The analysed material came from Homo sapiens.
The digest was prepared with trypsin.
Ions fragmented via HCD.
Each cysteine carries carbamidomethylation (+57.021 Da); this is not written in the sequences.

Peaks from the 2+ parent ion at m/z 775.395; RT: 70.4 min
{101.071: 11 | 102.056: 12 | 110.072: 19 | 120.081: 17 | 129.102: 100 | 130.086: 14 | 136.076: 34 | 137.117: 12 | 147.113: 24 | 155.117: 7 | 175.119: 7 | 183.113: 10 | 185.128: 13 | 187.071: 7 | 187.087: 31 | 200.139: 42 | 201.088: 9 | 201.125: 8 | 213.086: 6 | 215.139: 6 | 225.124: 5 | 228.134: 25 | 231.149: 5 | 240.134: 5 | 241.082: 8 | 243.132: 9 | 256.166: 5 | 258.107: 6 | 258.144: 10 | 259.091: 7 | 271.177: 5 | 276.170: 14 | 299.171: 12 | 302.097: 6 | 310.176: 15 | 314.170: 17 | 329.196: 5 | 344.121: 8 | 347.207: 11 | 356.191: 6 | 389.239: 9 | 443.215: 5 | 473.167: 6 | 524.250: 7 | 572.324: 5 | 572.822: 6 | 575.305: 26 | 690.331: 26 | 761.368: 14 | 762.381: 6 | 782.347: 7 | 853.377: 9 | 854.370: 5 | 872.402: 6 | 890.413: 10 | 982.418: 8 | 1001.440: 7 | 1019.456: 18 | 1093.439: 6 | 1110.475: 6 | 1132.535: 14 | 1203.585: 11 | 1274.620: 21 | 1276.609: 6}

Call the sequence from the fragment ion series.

The uncharged mass of the precursor at m/z 775.395 (2+) is 1548.775 Da.

y ions read from the C-terminal end; the starting point is water plus a proton (19.018):
y1 147.113: +128.095 = K
y3 389.239: +242.126 = a mass that would fit E + L/I, or K + N
y(n) 575.305: +186.066 = a mass that would fit W, or A + D, or E + G
y(n) 690.331: +115.026 = possibly D
y(n) 761.368: +71.037 = A
y(n) 890.413: +129.045 = E
y(n) 1019.456: +129.043 = E
y(n) 1132.535: +113.079 = L/I
y(n) 1203.585: +71.050 = A
Final y -> MH+: 346.20 = an unassigned stretch

We read the b series from the N-terminus, starting from a proton (1.007):
b2 276.170: +275.163 = a mass that would fit F + K
b3 347.207: +71.037 = A
b(n) 1274.620: +927.413 = an unassigned stretch
What remains between the final b ion and the whole peptide (MH+, less water)? 257.15 = a mass that would fit E + K, or R + T

b 1274.620 plus y 389.239 differs from the neutral mass plus two protons by 113.07 = L/I
b 1274.620 plus y 147.113 differs from the neutral mass plus two protons by 129.06 = E

The steps fix [275.163 Da]AALEEA[115.026 Da][186.066 Da]LEK, where a mass stands for residues that they leave open. Each L may be isoleucine.

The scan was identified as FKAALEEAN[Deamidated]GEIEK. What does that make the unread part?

The gap of 275.163 is FK, calculated 275.163.
The gap of 115.026 is N[Deamidated], calculated 115.027.
The gap of 186.066 is GE, calculated 186.064.
Calculated mass 1548.767 Da; observed 1548.775 Da.

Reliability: 0.99
Ion assignments:
| m/z | ion |
|---|---|
| 102.056 | immonium E |
| 120.081 | immonium F |
| 129.102 | y1-18 |
| 130.086 | y1-17 |
| 147.113 | y1 |
| 256.166 | int. AAL |
| 258.144 | y2-18 |
| 271.177 | int. KAA |
| 276.170 | b2 |
| 302.097 | int. N[Deamidated]GE |
| 314.170 | int. ALE |
| 329.196 | b3-18 |
| 347.207 | b3 |
| 389.239 | y3 |
| 443.215 | int. ALEE |
| 575.305 | y5 |
| 690.331 | y6 |
| 761.368 | y7 |
| 872.402 | y8-18 |
| 890.413 | y8 |
| 1001.440 | y9-18 |
| 1019.456 | y9 |
| 1132.535 | y10 |
| 1203.585 | y11 |
| 1274.620 | b12 |